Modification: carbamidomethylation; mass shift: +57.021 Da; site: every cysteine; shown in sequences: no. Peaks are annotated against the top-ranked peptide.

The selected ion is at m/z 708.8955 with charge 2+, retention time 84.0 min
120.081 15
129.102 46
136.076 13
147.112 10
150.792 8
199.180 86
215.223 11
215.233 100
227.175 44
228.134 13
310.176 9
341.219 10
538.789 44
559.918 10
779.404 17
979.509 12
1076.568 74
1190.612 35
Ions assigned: 129.10 -> y1-H2O; 136.08 -> immonium Y; 147.11 -> y1; 199.18 -> a2; 227.18 -> b2; 228.13 -> int(IN); 310.18 -> y2; 341.22 -> b3; 538.79 -> y9²⁺; 779.40 -> y6; 979.51 -> y8; 1076.57 -> y9; 1190.61 -> y10
Candidate: IINPSINNQIYK
Probability: 99%
Chemical formula: C64H105N17O19 | Precursor mass error: -0.6 ppm | Share of listed intensity explained: 74% | Bonds covered: 6 of 11 | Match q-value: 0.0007 | Protein: TrkA-C (NAMH_0480, B9L8E0) | Protein positions: 266-277 | Observed mass: 1415.776 Da

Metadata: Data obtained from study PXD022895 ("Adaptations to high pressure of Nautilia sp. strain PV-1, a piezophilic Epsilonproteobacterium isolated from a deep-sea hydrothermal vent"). The sample was obtained from Nautilia sp. PV-1. Experimental condition: strain: PV-1; material: cells; genome: NZ_CP026530. Proteolysis: trypsin. The instrument was Q Exactive HF.